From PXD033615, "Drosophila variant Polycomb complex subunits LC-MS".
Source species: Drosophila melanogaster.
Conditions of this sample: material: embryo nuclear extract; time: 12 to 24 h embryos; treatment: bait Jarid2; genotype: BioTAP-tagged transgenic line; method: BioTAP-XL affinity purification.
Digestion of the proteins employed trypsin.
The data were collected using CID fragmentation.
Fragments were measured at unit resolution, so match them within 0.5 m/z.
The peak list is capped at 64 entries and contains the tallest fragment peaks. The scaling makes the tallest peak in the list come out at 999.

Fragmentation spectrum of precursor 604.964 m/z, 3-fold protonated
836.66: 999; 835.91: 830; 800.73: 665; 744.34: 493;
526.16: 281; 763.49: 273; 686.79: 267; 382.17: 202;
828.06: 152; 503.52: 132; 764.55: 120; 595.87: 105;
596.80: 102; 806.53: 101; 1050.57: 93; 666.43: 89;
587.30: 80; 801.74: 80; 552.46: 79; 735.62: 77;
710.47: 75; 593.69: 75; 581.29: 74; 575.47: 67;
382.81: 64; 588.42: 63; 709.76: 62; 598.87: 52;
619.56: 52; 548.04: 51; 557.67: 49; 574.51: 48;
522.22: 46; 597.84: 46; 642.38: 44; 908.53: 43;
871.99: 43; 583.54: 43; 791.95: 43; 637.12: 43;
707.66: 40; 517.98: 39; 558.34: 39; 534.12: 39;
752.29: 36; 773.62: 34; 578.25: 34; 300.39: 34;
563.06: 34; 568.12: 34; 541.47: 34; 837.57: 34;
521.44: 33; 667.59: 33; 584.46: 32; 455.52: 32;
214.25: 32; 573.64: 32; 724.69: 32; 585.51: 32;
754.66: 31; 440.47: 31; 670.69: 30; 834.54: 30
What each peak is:
* 503.52 = y5
* 666.43 = y6
* 763.49 = y7
* 382.17 = y7 2+
* 686.79 = y12 2+
* 744.34 = y13 2+
* 800.73 = y14 2+
* 835.91 = y15 2+
* 214.25 = b3
* 541.47 = b6
* 1050.57 = b10
* 526.16 = b10 2+
* 574.51 = b11 2+
* 667.59 = y6 13C
* 764.55 = y7 13C
Candidate sequences: {"AAALDVHENEPYN[Deamidated]GALK": "90%"}
Elemental formula: C79H121N21O28
Theoretical neutral mass: 1811.8690 Da
Backbone bonds with an ion: 8 of 16
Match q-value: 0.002